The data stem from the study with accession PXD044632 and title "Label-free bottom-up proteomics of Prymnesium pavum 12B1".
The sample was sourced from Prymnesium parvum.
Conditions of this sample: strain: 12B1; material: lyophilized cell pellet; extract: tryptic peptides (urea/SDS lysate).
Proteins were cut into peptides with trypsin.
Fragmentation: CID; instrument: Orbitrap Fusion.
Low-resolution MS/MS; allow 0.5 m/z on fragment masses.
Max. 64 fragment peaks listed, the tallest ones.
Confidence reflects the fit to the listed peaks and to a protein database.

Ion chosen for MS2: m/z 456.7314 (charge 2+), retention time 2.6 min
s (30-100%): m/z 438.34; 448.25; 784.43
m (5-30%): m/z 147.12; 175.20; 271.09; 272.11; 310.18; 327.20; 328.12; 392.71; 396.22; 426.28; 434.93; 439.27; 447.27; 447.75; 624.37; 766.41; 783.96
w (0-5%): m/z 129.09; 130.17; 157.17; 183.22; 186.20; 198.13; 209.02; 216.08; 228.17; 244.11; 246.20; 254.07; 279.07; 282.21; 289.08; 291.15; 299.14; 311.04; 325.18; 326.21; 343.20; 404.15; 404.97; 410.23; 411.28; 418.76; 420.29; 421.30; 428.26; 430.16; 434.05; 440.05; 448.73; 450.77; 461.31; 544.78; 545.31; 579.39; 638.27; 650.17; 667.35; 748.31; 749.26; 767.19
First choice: KC[+57.0215]YTNVK
ID confidence: 0.99
Modifications: carbamidomethylation on C2
Calculated monoisotopic mass: 911.4535 Da
Precursor error: -5.7 ppm
Share of listed intensity explained: 36%
Backbone bonds with an ion: 5 of 6
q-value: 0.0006
Protein match: Major facilitator superfamily (MFS) profile domain-containing protein (AB1Y20_020884, A0AB34JYI1)
Residues: 40-46
Species: Prymnesium parvum
Interpreted peaks: 147.12 y1; 228.17 y2-H2O; 246.20 y2; 271.09 b2-H2O; 289.08 b2; 343.20 y3-NH3; 447.75 p-H2O^2; 461.31 y4; 624.37 y5; 667.35 b5; 748.31 b6-H2O; 766.41 b6; 784.43 y6